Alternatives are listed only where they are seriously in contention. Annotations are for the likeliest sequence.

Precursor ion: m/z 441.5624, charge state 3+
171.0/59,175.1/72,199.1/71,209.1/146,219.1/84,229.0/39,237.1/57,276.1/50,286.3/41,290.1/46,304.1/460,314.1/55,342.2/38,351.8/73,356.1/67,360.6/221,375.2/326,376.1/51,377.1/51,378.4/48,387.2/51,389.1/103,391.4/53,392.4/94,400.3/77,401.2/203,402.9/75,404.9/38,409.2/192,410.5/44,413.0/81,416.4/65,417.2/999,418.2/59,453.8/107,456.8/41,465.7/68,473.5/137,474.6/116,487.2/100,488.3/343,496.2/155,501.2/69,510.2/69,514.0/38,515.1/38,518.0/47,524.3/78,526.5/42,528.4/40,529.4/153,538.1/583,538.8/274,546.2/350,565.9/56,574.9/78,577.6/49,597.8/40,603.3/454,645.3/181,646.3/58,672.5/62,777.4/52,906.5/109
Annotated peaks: 175.1 y(1); 304.1 y(2); 417.2 y(3); 209.1 y(3)²⁺; 546.2 y(4); 360.6 y(5)²⁺; 524.3 y(8)²⁺; 597.8 y(9)²⁺; 276.1 b(2); 375.2 b(3); 488.3 b(4); 603.3 b(5); 777.4 b(6); 389.1 b(6)²⁺; 906.5 b(7); 453.8 b(7)²⁺; 510.2 b(8)²⁺; 574.9 b(9)²⁺; 409.2 y(6)-H2O²⁺; 376.1 b(3)+i
Call: KFVIDC(pam)EIER
Reliability: 90%
Formula: C58H95N15O18S
Mass error: -3.5 ppm
Intensity explained: 53%
Backbone bonds with an ion: 9 of 9
Residues whose order the peaks leave open: none

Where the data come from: The study's record names Mus musculus and Rattus norvegicus. Sample conditions: method: Orbitrap Elite, nanoLC-MS/MS, CID top-10, positive; genotype: wild type; treatment: affinity purification with anti-GluA1-4 antibody mix. The sample was digested using trypsin. The fragments were produced by CID. MS2 resolution: low (0.5 m/z tolerance).